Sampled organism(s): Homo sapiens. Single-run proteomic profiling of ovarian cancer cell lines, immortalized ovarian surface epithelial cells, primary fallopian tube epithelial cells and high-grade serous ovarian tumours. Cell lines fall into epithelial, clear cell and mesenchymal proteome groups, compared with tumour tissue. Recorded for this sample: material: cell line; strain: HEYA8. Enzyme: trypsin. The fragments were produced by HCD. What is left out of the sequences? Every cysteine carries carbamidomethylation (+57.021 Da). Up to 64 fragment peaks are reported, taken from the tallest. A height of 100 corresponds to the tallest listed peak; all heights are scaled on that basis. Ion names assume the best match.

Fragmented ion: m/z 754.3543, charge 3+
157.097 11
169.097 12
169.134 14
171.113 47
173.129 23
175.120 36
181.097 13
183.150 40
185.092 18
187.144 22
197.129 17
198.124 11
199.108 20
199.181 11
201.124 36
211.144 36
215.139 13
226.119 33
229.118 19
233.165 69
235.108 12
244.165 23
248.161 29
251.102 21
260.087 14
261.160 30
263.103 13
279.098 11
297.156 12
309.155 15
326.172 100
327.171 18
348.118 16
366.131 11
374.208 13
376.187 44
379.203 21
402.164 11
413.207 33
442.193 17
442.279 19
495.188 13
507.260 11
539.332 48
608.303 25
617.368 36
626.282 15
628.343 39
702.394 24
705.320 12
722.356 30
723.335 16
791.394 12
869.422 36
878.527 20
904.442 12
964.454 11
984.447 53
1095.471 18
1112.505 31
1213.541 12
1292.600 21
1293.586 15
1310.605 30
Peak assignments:
mz,ion
326.172,int PLD
233.165,a(2)
984.447,y(8)
376.187,b(3)
869.422,y(7)
413.207,int SPLD
1112.505,y(9)
722.356,y(6)
261.160,b(2)
1310.605,y(11)
248.161,y(2)
608.303,y(5)
379.203,y(3)
1292.600,y(11)-H2O
1095.471,y(9)-NH3
442.193,int DPTQ
723.335,b(6)
348.118,int DYS-H2O
1293.586,y(11)-NH3
626.282,b(5)
181.097,y(3)-H2O++
705.320,b(6)-H2O
366.131,int DYS
507.260,y(4)
Top hit: IFDYSPLDPTQDFNTQMTK, near certain
Chemical formula: C101H149N23O34S | Intensity explained: 46% | Protein match: Ubiquitin carboxyl-terminal hydrolase 13 (USP13, Q92995) | Location: 371-389 | Protein's organism: Homo sapiens | Observed mass: 2260.041 Da | Order not shown by the fragments: I1-F2, Y4-S5, L7-D8, P9-T10, T18-K19